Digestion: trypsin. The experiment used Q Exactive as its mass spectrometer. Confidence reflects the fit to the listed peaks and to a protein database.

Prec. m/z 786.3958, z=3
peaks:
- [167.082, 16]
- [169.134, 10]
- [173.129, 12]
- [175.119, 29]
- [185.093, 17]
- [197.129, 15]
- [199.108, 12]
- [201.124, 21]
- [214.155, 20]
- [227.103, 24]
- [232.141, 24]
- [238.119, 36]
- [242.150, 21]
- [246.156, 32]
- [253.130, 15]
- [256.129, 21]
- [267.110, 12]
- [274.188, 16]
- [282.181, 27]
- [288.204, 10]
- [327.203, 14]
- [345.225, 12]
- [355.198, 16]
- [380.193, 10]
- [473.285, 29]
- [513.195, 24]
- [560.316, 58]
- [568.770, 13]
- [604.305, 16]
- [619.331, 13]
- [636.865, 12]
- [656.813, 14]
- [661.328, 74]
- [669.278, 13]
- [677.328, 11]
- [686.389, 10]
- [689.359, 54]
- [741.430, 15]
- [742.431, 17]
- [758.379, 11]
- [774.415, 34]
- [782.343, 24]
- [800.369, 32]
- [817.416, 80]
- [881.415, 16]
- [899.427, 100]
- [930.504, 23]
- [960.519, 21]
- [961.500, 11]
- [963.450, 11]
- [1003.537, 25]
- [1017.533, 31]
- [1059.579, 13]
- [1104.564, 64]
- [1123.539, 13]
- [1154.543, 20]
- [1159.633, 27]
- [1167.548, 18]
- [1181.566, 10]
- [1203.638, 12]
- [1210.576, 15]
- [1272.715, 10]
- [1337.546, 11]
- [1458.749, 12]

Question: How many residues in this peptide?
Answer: A total of 23 residues.

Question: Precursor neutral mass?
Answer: Using (m/z − 1.00728) × 3, the mass is 2356.166 Da.

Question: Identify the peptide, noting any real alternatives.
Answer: EHIGESFVPSAVSSLQESGALGR 99%

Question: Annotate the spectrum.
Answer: y1 at 175.119, y2 at 232.141, y3 at 345.225, y5 at 473.285, y6 at 560.316, y7 at 689.359, y8 at 817.416, y9 at 930.504, y10 at 1017.533, y11 at 1104.564, y12 at 1203.638, y15 at 1458.749, b2 at 267.110, b3 at 380.193, b8 at 899.427, b11 at 1154.543, b7-H2O at 782.343, b8-H2O at 881.415, b11-H2O^2+ at 568.770, internal-PS-H2O at 167.082, internal-VP-CO at 169.134, internal-SL-CO at 173.129, internal-PS at 185.093, internal-VP at 197.129, internal-SL at 201.124, internal-LQ-CO at 214.155, internal-PSA-H2O at 238.119, internal-LQ at 242.150, internal-PSA at 256.129, internal-VPSA at 355.198